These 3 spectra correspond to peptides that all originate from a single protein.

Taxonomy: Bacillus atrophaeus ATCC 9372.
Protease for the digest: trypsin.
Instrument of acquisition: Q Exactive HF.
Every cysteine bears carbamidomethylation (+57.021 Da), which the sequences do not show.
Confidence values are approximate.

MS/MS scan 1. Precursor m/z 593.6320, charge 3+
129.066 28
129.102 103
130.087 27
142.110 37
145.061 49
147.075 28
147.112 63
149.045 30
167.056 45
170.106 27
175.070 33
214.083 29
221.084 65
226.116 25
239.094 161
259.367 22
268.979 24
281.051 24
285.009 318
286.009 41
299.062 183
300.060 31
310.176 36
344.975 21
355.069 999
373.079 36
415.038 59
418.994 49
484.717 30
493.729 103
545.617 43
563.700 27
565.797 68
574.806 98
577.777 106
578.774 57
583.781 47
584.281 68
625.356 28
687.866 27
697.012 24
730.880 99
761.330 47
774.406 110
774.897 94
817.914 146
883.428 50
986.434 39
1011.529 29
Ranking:
#1 GSSSSSFKKEETITYK 99%
Peak labels:
- 129.102: y(1)-H2O
- 130.087: y(1)-NH3
- 145.061: b(2)
- 147.112: y(1)
- 214.083: b(3)-H2O
- 310.176: y(2)
- 577.777: b(11)++
- 625.356: y(5)
- 730.880: y(12)++
- 774.406: y(13)++
- 817.914: y(14)++
- 883.428: y(7)
- 1011.529: y(8)

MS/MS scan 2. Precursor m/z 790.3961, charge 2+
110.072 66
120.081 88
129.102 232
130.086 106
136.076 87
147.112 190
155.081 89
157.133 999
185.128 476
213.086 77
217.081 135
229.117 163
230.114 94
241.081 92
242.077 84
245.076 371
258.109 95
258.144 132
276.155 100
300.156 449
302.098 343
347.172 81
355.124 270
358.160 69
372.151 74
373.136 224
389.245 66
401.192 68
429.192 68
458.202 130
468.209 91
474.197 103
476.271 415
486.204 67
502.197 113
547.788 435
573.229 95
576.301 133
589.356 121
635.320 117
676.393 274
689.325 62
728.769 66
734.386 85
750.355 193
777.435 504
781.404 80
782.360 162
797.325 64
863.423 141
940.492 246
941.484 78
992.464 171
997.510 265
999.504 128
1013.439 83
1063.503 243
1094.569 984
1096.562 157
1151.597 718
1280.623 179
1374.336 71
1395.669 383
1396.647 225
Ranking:
#1 AIDEGPGYTSISLEK 99%
Peak labels:
- 129.102: y(1)-H2O
- 130.086: y(1)-NH3
- 136.076: immonium Y
- 147.112: y(1)
- 155.081: int GP
- 157.133: a(2)
- 185.128: b(2)
- 217.081: int DE-CO
- 229.117: int ID
- 245.076: int DE
- 258.144: y(2)-H2O
- 276.155: y(2)
- 300.156: b(3)
- 302.098: int DEG
- 358.160: int IDE
- 389.245: y(3)
- 429.192: b(4)
- 468.209: b(5)-H2O
- 476.271: y(4)
- 547.788: y(10)++
- 576.301: y(11)++
- 589.356: y(5)
- 676.393: y(6)
- 689.325: y(13)-H2O++
- 777.435: y(7)
- 781.404: precursor-H2O++
- 940.492: y(8)
- 997.510: y(9)
- 1094.569: y(10)
- 1151.597: y(11)
- 1280.623: y(12)
- 1395.669: y(13)
Likely also present: QENFAEEVM(ox)NQVK (2+, m/z 791.37): b(2) 258.109, b(3) 372.151, y(5) 635.320, y(6) 734.386, y(7) 863.423, y(8) 992.464, y(9) 1063.503

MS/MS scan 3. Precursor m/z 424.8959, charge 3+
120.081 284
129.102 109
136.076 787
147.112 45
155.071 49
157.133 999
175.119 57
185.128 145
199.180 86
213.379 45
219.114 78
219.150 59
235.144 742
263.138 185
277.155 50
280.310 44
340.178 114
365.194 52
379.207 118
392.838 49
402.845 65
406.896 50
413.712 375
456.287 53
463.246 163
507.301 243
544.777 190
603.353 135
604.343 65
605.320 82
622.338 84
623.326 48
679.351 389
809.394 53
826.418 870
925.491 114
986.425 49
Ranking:
#1 AIYVFGDKFGR 99%
Peak labels:
- 120.081: immonium F
- 136.076: immonium Y
- 157.133: a(2)
- 175.119: y(1)
- 185.128: b(2)
- 235.144: int YV-CO
- 263.138: int YV
- 277.155: int IY
- 340.178: y(6)++
- 379.207: y(3)
- 413.712: y(7)++
- 463.246: y(8)++
- 507.301: y(4)
- 544.777: y(9)++
- 679.351: y(6)
- 809.394: y(7)-NH3
- 826.418: y(7)
- 925.491: y(8)

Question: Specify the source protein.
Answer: Ferrichrome ABC transporter ferrichrome-binding lipoprotein (BATR1942_14595, A0ABM5M103).

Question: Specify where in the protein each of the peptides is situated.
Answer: GSSSSSFKKEETITYK (32-47), AIYVFGDKFGR (202-212), AIDEGPGYTSISLEK (233-247).

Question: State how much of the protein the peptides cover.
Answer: Coverage 13% (42/316 residues).